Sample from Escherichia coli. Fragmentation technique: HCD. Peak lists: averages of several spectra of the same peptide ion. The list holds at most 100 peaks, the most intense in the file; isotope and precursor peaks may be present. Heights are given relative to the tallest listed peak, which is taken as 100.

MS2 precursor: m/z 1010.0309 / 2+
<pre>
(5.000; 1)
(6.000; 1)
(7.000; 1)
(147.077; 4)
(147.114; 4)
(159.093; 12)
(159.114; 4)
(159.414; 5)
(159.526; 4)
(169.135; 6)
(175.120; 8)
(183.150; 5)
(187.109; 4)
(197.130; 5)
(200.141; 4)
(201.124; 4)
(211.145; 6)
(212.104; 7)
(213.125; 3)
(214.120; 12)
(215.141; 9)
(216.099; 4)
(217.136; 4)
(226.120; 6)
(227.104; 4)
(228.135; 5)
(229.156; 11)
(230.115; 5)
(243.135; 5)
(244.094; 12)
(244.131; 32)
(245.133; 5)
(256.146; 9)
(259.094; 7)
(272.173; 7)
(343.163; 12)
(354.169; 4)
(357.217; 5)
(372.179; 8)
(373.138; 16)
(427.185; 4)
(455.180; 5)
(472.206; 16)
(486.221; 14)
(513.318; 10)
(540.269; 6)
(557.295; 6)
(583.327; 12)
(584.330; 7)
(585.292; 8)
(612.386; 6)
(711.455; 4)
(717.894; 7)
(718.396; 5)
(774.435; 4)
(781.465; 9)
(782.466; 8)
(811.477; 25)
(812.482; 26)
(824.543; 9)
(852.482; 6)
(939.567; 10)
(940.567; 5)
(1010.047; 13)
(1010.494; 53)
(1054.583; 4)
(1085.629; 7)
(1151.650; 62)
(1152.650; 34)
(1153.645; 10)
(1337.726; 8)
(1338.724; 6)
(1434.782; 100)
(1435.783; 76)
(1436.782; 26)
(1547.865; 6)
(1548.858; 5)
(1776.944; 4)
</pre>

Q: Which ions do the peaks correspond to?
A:
mz,ion
147.08,y1 +Q
244.13,y2 +P
357.22,y3 +L
513.32,y4 +R
612.39,y5 +V
711.46,y6 +V
824.54,y7 +L
939.57,y8 +D
1151.65,y10 +PD
1337.73,y11 +W
1434.78,y12 +P
717.89,y12^2
1547.87,y13 +L
774.44,y13^2
214.12,b2 +VN
343.16,b3 +E
472.21,b4 +E
585.29,b5 +L
226.12,y2-H2O
227.10,y2-NH3
455.18,b4-NH3
557.30,a5
1010.05,precursor^2
183.15,internal LP-CO
211.15,internal LP
215.14,internal EL-CO
216.10,internal NE-CO
243.14,internal EL
244.09,internal NE
259.09,internal EE
354.17,internal EEL-H2O
372.18,internal EEL
373.14,internal NEE
486.22,internal NEEL
540.27,internal PDDLV
159.09,imm W
245.13,y2 isotope
718.40,y12^2 isotope
940.57,y8 isotope
1152.65,y10 isotope
1153.65,y10 2nd isotope
1338.72,y11 isotope
1435.78,y12 isotope
1436.78,y12 2nd isotope
1548.86,y13 isotope

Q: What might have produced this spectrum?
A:
1. VNEELPWPDDLVVRLPQ (confidence 99%)

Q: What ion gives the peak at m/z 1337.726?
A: mz=1337.726; ion=y11; description=the last 11 residues (WPDDLVVRLPQ), charge 1+

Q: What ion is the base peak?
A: mz=1434.782; ion=y12; description=the last 12 residues (PWPDDLVVRLPQ), charge 1+

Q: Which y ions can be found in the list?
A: y1, y2, y3, y4, y5, y6, y7, y8, y10, y11, y12 and y13.